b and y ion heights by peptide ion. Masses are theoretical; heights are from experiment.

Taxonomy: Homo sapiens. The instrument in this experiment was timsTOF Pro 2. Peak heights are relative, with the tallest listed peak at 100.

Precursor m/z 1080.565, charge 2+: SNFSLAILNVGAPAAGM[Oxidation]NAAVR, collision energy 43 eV
peak 345.224 54 [y3]
peak 436.183 61 [b4]
peak 530.305 42 [y5]
peak 549.267 72 [b5]
peak 620.304 9 [b6]
peak 677.340 7 [y6]
peak 733.388 72 [b7]
peak 734.361 35 [y7]
peak 805.398 20 [y8]
peak 846.472 64 [b8]
peak 876.436 26 [y9]
peak 960.515 28 [b9]
peak 973.488 42 [y10]
peak 1044.526 22 [y11]
peak 1059.583 46 [b10]
peak 1101.547 100 [y12]
peak 1116.605 39 [b11]
peak 1187.642 46 [b12]
peak 1200.615 15 [y13]
peak 1284.695 15 [b13]
peak 1314.658 28 [y14]
peak 1426.769 34 [b15]
peak 1427.742 34 [y15]
peak 1540.826 16 [y16]
peak 1611.864 31 [y17]

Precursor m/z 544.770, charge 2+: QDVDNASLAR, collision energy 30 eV
peak 244.093 13 [b2]
peak 246.156 10 [y2]
peak 343.161 11 [b3]
peak 359.240 15 [y3]
peak 446.272 59 [y4]
peak 458.188 4 [b4]
peak 517.309 39 [y5]
peak 572.231 2 [b5]
peak 631.352 57 [y6]
peak 643.268 2 [b6]
peak 730.300 1 [b7]
peak 746.379 100 [y7]
peak 843.384 1 [b8]
peak 845.448 69 [y8]
peak 914.421 1 [b9]
peak 960.474 33 [y9]

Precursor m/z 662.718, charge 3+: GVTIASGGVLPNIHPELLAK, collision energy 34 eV
peak 218.150 2 [y2]
peak 258.145 26 [b3]
peak 287.184 4 [y5^2]
peak 331.234 8 [y3]
peak 371.229 10 [b4]
peak 404.240 6 [y7^2]
peak 442.266 10 [b5]
peak 444.318 4 [y4]
peak 460.782 3 [y8^2]
peak 517.803 4 [y9^2]
peak 529.298 9 [b6]
peak 566.330 73 [y10^2]
peak 573.361 4 [y5]
peak 586.320 1 [b7]
peak 622.872 47 [y11^2]
peak 643.341 4 [b8]
peak 658.870 3 [b14^2]
peak 670.413 71 [y6]
peak 672.406 10 [y12^2]
peak 700.917 15 [y13^2]
peak 729.427 34 [y14^2]
peak 742.409 4 [b9]
peak 772.943 76 [y15^2]
peak 807.472 24 [y7]
peak 808.462 67 [y16^2]
peak 828.459 2 [b17^2]
peak 855.493 4 [b10]
peak 865.004 16 [y17^2]
peak 885.001 4 [b18^2]
peak 915.528 12 [y18^2]
peak 920.520 1 [b19^2]
peak 920.556 10 [y8]
peak 1034.599 13 [y9]
peak 1066.589 1 [b12]
peak 1131.652 100 [y10]
peak 1244.736 20 [y11]
peak 1316.732 2 [b14]
peak 1343.805 3 [y12]
peak 1400.826 3 [y13]
peak 1457.848 1 [y14]
peak 1544.880 1 [y15]

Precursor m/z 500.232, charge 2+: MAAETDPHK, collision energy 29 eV
peak 381.224 29 [y3]
peak 597.299 36 [y5]
peak 726.342 31 [y6]
peak 797.379 100 [y7]
peak 868.416 41 [y8]

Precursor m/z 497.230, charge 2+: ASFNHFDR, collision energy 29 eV
peak 290.146 8 [y2]
peak 306.145 10 [b3]
peak 420.188 11 [b4]
peak 437.214 55 [y3]
peak 557.247 22 [b5]
peak 574.273 94 [y4]
peak 688.316 100 [y5]
peak 704.315 3 [b6]
peak 819.342 11 [b7]
peak 835.385 17 [y6]
peak 922.417 28 [y7]

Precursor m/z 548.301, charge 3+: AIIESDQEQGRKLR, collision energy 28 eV
peak 288.203 7 [y2]
peak 298.213 6 [b3]
peak 416.298 6 [y3]
peak 427.255 5 [b4]
peak 507.794 24 [y8^2]
peak 565.307 18 [y9^2]
peak 608.823 25 [y10^2]
peak 629.421 5 [y5]
peak 673.345 47 [y11^2]
peak 678.349 6 [b12^2]
peak 729.887 100 [y12^2]
peak 757.479 4 [y6]
peak 786.429 10 [y13^2]
peak 886.522 3 [y7]

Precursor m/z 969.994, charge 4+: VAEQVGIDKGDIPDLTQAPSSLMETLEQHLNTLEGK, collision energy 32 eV
peak 428.214 76 [b4]
peak 527.282 28 [b5]
peak 547.309 21 [y5]
peak 556.783 100 [b11^2]
peak 613.325 70 [b12^2]
peak 661.851 38 [b13^2]
peak 697.388 60 [b7]
peak 775.907 64 [b15^2]
peak 826.430 27 [b16^2]
peak 890.460 66 [b17^2]
peak 925.978 40 [b18^2]
peak 965.483 86 [y17^2]
peak 1014.009 61 [y18^2]
peak 1049.528 55 [y19^2]
peak 1061.537 56 [b21^2]
peak 1112.558 49 [b11]
peak 1113.557 33 [y20^2]
peak 1168.596 20 [y10]
peak 1225.642 23 [b12]
peak 1326.663 13 [y24^2]

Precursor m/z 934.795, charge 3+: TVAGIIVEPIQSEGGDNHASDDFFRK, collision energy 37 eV
peak 201.123 36 [b2]
peak 272.160 35 [b3]
peak 329.182 54 [b4]
peak 442.266 51 [b5]
peak 450.282 26 [y3]
peak 555.350 46 [b6]
peak 597.351 22 [y4]
peak 654.419 38 [b7]
peak 712.378 40 [y5]
peak 733.326 41 [y13^2]
peak 783.461 7 [b8]
peak 841.364 6 [y15^2]
peak 914.437 17 [y7]
peak 944.974 77 [b19^2]
peak 961.935 27 [y17^2]
peak 1010.461 81 [y18^2]
peak 1074.983 38 [y19^2]
peak 1124.517 64 [y20^2]
peak 1181.059 100 [y21^2]
peak 1237.601 28 [y22^2]
peak 1266.112 34 [y23^2]
peak 1301.630 30 [y24^2]
peak 1408.624 30 [y12]

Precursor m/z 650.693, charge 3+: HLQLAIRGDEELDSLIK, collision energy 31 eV
peak 251.150 33 [b2]
peak 379.209 68 [b3]
peak 460.313 36 [y4]
peak 531.272 23 [y9^2]
peak 559.782 10 [y10^2]
peak 676.414 41 [b6]
peak 688.370 60 [b12^2]
peak 729.894 82 [y13^2]
peak 745.884 100 [b13^2]
peak 786.436 84 [y14^2]
peak 817.467 68 [y7]
peak 845.942 86 [b15^2]
peak 850.465 88 [y15^2]
peak 907.007 44 [y16^2]
peak 946.509 11 [y8]

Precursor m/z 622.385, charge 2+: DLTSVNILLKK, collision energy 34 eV
peak 229.118 26 [b2]
peak 275.208 22 [y2]
peak 330.166 30 [b3]
peak 388.292 38 [y3]
peak 417.198 22 [b4]
peak 501.376 29 [y4]
peak 516.266 40 [b5]
peak 614.460 11 [y5]
peak 630.309 39 [b6]
peak 728.503 45 [y6]
peak 743.393 29 [b7]
peak 827.571 33 [y7]
peak 856.477 23 [b8]
peak 914.603 41 [y8]
peak 1015.651 100 [y9]
peak 1097.656 35 [b10]